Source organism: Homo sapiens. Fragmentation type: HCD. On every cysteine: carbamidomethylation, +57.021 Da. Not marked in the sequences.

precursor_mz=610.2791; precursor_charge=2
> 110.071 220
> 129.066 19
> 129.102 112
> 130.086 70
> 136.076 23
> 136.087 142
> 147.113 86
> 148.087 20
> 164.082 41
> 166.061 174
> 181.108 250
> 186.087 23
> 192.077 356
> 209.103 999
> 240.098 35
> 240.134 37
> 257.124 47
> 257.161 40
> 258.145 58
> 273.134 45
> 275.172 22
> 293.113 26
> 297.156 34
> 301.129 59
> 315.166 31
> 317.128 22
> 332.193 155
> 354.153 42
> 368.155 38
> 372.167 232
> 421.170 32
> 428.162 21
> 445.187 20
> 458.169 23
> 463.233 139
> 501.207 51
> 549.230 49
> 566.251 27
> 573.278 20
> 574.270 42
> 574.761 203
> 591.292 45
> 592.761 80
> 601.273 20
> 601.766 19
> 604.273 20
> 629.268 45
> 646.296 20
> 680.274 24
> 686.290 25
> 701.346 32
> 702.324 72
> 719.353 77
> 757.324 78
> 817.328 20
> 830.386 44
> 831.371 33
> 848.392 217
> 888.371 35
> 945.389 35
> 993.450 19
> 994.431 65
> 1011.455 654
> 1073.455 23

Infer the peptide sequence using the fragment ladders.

Precursor: m/z 610.2791; charge: 2+; neutral mass: 1218.544 Da.

Series: y; read from: C-terminus; start: water plus a proton (19.018):
y1 147.113: +128.095 = K
y2 275.172: +128.059 = Q
y3 332.193: +57.021 = G
y4 463.233: +131.040 = M
y5 591.292: +128.059 = Q
y6 719.353: +128.061 = Q
y7 848.392: +129.039 = E
y8 1011.455: +163.063 = Y
Interval from the last y ion to the full peptide (MH+): 208.10 = possibly A + H (order not shown)

With a proton (1.007) as the starting point, the b ladder from the N-terminus reads:
b2 209.103: +208.096 = possibly A + H (order not shown)
b3 372.167: +163.064 = Y
b4 501.207: +129.040 = E
b5 629.268: +128.061 = Q
b6 757.324: +128.056 = Q
b7 888.371: +131.047 = M
b8 945.389: +57.018 = G
b9 1073.455: +128.066 = Q
From the last b ion to the whole peptide (MH+ - H2O): 128.09 = K

What the steps support is (208.096 Da)YEQQMGQK; they leave the rest open.

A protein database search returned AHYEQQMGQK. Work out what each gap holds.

208.096 Da is AH, whose residues add up to 208.096.
Calculated mass 1218.545 Da; observed 1218.544 Da.

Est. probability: 99%
Fragment matches: y_1 (147.113), y_2 (275.172), y_3 (332.193), y_4 (463.233), y_5 (591.292), y_6 (719.353), y_7 (848.392), y_8 (1011.455), y_9^2+ (574.761), b_2 (209.103), b_3 (372.167), b_4 (501.207), b_5 (629.268), b_6 (757.324), b_7 (888.371), b_8 (945.389), b_9 (1073.455), y_1-H2O (129.102), y_1-NH3 (130.086), y_2-H2O (257.161), y_2-NH3 (258.145), y_3-NH3 (315.166), y_5-NH3 (574.270), y_6-NH3 (702.324), y_7-H2O (830.386), y_7-NH3 (831.371), y_8-H2O (993.450), y_8-NH3 (994.431), y_9-NH3^2+ (566.251), b_3-H2O (354.153), a_2 (181.108), p-H2O^2+ (601.273), p-NH3^2+ (601.766), internal GQ (186.087), internal QQ (257.124), internal HY-CO (273.134), internal YE (293.113), internal HY (301.129), internal QMG (317.128), internal YEQ (421.170), internal QQMG (445.187), internal YEQQ (549.230), imm. H (110.071), imm. Y (136.076)